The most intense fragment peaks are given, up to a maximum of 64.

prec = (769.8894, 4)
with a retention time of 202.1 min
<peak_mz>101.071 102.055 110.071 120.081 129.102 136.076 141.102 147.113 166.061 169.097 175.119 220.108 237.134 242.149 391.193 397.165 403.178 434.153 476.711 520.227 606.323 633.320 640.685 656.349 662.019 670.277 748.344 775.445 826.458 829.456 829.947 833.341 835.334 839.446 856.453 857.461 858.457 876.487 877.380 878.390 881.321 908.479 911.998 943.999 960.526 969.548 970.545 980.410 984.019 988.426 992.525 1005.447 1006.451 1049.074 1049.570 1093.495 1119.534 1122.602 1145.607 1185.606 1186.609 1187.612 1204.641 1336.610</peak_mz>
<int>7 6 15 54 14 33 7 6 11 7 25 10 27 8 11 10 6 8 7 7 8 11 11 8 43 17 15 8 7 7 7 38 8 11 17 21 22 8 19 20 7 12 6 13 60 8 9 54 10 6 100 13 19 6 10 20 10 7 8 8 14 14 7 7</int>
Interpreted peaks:
- y1 +R, 175.119
- y6, 839.446
- y15^2+, 908.479
- y16^2+ +A, 943.999
- y17^2+ +P, 992.525
- y17^3+, 662.019
- y18^2+ +I, 1049.074
- y19^2+ +F, 1122.602
- b2 +VH, 237.134
- b3 +C[Carbamidomethyl], 397.165
- b5 +C[Carbamidomethyl]L, 670.277
- b6 +Y, 833.341
- b7 +F, 980.410
- b8 +I, 1093.495
- y6-CH4SO, 775.445
- y16-CH4SO^2+, 911.998
- y17-CH4SO^2+, 960.526
- y17-NH3^2+, 984.019
- internal PA-CO, 141.102
- internal PA, 169.097
- internal C[Carbamidomethyl]C[Carbamidomethyl]L, 434.153
- E immonium, 102.055
- H immonium, 110.071
- F immonium, 120.081
- Y immonium, 136.076
- y18^2+ M+1, 1049.570
Plausible peptides:
1) VHC[Carbamidomethyl]C[Carbamidomethyl]LYFIPATGHSLRPLDIEFM[Oxidation]KR	probable, 90%
Modifications: carbamidomethylation on C3, carbamidomethylation on C4 and oxidation on M23
Chemical formula: C138H214N38O36S3
Monoisotopic mass: 3075.5245 Da
Share of listed intensity explained: 60%
Taxon: Homo sapiens
Observed mass: 3075.528 Da
Stretches of unproven order: V1-H2, C4-L5, T11-D19, I20-K24

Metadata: Sample origin: Homo sapiens. Recorded for this sample: material: cell line; strain: OVCA433. Proteins were cut into peptides with trypsin. Peptides were fragmented with HCD.